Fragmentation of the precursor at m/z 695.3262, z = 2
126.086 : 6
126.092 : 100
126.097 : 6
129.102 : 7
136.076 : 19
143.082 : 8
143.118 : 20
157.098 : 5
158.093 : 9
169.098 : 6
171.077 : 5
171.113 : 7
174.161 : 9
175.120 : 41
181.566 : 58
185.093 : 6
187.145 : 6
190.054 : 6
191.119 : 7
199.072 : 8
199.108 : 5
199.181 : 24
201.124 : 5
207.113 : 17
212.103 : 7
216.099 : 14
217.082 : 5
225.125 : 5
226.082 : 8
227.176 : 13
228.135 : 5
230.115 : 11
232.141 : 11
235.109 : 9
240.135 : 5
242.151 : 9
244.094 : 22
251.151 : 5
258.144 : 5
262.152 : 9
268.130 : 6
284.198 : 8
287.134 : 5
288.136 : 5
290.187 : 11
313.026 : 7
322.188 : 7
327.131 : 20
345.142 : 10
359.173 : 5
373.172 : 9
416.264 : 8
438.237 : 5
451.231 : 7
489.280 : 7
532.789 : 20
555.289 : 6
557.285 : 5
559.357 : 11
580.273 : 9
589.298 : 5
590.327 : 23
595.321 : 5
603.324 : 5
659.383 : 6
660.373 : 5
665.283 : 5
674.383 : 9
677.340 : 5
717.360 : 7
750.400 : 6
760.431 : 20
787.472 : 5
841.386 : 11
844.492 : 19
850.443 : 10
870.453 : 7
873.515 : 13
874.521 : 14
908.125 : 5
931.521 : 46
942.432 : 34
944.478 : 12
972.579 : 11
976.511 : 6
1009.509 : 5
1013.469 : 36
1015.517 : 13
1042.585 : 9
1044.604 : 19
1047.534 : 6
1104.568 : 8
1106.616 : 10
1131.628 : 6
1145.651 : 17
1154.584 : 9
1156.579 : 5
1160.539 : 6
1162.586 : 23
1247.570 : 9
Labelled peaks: 175.120 [y1], 322.188 [y2], 451.231 [y3], 580.273 [y4], 841.386 [y6], 942.432 [y7], 1013.469 [y8], 1160.539 [y9], 1247.570 [y10], 143.082 [b2], 230.115 [b3], 158.093 [y1-NH3], 212.103 [b3-H2O], 359.173 [b4-H2O]
What it could be:
1. AASFATNFEEFR, probability 99%
Mass error: +1.3 ppm
Share of listed intensity explained: 17%
Backbone bonds with an ion: 9 of 11
Protein match: Phosphoacetylglucosamine mutase (PCM1, P38628)
Residues: 100-111
Species: Saccharomyces cerevisiae
Peptide ends: one end was not made by the enzyme
Residues the ladder does not order: N7-F8

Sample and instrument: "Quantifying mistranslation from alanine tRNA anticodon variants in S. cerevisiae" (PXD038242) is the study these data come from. Source species: Saccharomyces cerevisiae. Conditions of this sample: material: cells; medium: medium lacking leucine and uracil. Enzyme: trypsin. Spectra were acquired by HCD fragmentation; the instrument was Orbitrap Eclipse.